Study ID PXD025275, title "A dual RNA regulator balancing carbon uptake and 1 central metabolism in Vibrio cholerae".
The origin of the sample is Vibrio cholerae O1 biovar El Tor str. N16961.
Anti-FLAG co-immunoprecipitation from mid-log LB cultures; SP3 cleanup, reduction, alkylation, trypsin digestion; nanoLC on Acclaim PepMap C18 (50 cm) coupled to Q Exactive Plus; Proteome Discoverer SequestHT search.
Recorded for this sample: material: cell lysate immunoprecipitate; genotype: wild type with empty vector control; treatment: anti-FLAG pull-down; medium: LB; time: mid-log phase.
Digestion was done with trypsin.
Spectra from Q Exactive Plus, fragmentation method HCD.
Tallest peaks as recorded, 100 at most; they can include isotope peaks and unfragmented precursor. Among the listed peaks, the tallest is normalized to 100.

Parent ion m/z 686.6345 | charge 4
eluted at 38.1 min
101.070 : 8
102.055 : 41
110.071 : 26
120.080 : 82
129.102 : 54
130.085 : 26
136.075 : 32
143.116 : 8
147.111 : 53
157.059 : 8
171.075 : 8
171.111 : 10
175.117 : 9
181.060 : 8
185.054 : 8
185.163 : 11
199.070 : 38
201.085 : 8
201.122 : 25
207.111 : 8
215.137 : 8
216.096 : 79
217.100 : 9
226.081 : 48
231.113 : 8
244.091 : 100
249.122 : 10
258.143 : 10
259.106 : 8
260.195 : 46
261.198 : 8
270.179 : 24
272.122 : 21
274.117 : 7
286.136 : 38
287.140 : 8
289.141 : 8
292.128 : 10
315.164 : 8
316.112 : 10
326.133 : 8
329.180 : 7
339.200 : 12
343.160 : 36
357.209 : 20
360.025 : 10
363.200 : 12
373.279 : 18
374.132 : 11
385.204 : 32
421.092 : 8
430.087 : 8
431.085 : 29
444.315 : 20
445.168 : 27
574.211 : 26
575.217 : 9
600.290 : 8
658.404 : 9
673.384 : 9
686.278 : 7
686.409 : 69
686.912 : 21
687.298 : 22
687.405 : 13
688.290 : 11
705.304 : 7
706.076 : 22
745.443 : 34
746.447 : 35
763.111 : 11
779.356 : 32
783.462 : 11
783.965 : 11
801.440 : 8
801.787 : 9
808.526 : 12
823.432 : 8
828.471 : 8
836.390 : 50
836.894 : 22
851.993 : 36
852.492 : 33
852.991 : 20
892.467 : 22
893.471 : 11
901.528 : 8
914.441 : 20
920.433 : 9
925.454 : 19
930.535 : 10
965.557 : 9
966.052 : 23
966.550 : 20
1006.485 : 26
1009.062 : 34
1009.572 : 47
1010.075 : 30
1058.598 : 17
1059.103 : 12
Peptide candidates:
* NEVDGLVSGAVHTTANTIRPPLQIIK (probable)
Precursor error: +2.2 ppm
Protein match: Phosphate acetyltransferase (pta, Q9KT08)
Organism: Vibrio cholerae
Order taken from the database: N1-E2, D4-L6, G9-A10, T13-R19, P20-Q23
Fragment annotation: 147.111 is y1; 260.195 is y2; 373.279 is y3; 808.526 is y7; 783.462 is y14(2+); 851.993 is y15(2+); 901.528 is y16(2+); 965.557 is y18(2+); 1009.062 is y19(2+); 1058.598 is y20(2+); 706.076 is y20(3+); 244.091 is b2; 343.160 is b3; 129.102 is y1-H2O; 130.085 is y1-NH3; 226.081 is b2-H2O; 326.133 is b3-NH3; 216.096 is a2; 315.164 is a3; 270.179 is internal GLV; 272.122 is internal VDG; 286.136 is internal DGL; 329.180 is internal NTI; 339.200 is internal PLQ; 357.209 is internal GLVS; 385.204 is internal VDGL; 101.070 is imm(Q); 102.055 is imm(E); 110.071 is imm(H); 217.100 is a2 13C; 261.198 is y2 13C; 287.140 is internal DGL 13C; 783.965 is y14(2+) 13C; 852.492 is y15(2+) 13C; 852.991 is y15(2+) 13C2; 1009.572 is y19(2+) 13C; 1010.075 is y19(2+) 13C2; 1059.103 is y20(2+) 13C